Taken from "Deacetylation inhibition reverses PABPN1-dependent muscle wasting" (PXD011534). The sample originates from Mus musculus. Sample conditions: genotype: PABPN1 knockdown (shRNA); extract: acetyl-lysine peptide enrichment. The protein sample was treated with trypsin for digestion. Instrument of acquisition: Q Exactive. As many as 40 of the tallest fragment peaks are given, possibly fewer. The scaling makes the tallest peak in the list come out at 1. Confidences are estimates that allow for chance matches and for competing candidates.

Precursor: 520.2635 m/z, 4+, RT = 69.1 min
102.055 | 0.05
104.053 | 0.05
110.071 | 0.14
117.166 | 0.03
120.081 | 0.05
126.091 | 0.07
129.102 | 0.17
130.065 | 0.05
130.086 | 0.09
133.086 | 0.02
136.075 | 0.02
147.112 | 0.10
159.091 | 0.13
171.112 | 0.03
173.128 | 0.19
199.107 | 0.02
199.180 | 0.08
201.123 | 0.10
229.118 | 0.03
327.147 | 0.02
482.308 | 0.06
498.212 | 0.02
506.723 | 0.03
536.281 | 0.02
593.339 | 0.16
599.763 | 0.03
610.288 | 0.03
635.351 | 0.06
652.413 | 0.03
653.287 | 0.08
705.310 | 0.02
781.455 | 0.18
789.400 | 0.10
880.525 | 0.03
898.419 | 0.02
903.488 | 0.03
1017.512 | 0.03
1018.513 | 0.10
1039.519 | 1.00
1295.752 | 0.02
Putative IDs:
1) KEEEHMIDWVEK(+42.01)HVVK | near certain, 99%
Modified residues: acetylation on K12; Monoisotopic mass: 2077.0303 Da; Precursor mass error: -2.6 ppm; Intensity explained: 71%; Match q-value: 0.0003; From protein: ATP synthase peripheral stalk subunit b, mitochondrial (Atp5pb, Q9CQQ7); Location: 210-225; Observed mass: 2077.025 Da
Peak annotations: 147.112 (y1) | 173.128 (y3 2+) | 482.308 (y4) | 652.413 (y5) | 781.455 (y6) | 880.525 (y7) | 653.287 (b5) | 327.147 (b5 2+) | 506.723 (b8 2+) | 599.763 (b9 2+) | 129.102 (y1-H2O) | 130.086 (y1-NH3) | 705.310 (b11-NH3 2+) | 1039.519 (prec 2+) | 536.281 (int(VEK(+42.01)H)) | 102.055 (imm(E)) | 104.053 (imm(M)) | 110.071 (imm(H)) | 126.091 (imm(K(ac)-NH3)) | 159.091 (imm(W))